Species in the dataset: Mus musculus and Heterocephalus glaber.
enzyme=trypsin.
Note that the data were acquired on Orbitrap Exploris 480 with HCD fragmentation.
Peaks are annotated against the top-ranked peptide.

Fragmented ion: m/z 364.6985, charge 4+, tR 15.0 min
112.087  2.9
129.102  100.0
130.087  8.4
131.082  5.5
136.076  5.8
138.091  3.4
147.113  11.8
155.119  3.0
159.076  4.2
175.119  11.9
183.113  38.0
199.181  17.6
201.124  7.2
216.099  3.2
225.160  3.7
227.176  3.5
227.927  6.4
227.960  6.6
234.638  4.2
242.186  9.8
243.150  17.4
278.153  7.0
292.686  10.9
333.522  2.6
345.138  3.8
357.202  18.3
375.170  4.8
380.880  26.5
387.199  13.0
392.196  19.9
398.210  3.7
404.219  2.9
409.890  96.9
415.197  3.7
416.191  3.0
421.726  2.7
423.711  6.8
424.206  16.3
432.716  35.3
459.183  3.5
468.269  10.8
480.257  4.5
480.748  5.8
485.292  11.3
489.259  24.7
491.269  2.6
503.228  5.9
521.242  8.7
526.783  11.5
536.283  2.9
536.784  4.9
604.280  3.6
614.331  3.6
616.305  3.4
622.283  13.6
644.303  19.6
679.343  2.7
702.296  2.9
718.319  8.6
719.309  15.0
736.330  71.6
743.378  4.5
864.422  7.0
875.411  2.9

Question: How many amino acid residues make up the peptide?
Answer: 13 residues in total.

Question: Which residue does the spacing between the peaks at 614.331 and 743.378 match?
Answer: The gap amounts to 129.047; the matching residue is glutamate (E) at residue mass 129.043.

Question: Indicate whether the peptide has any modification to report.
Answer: The answer is no.

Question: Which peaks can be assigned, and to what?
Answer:
mz,ion
175.12,y1 +R
130.09,y3(3+) +GR
485.29,y4 +P
243.15,y4(2+)
292.69,y5(2+) +V
357.20,y6(2+) +E
421.73,y7(2+) +E
333.52,y8(3+) +R
380.88,y10(3+) +AA
409.89,y11(3+) +S
614.33,b6
743.38,b7 +E
468.27,y4-NH3
234.64,y4-NH3(2+)
491.27,y8-NH3(2+)
526.78,y9-NH3(2+)
201.12,a2
415.20,int(REE)
112.09,R-NH3 immonium

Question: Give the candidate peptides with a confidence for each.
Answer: EVSAAREEVPGRR, probability 99%

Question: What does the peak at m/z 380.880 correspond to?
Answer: mz=380.880; ion=y10(3+); description=the last 10 residues (AAREEVPGRR), charge 3+

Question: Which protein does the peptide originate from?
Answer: V-type proton ATPase subunit B, kidney isoform (Atp6v1b1, Q91YH6, Mus musculus), residues 303 to 315; number of other genes with the same peptide: 4.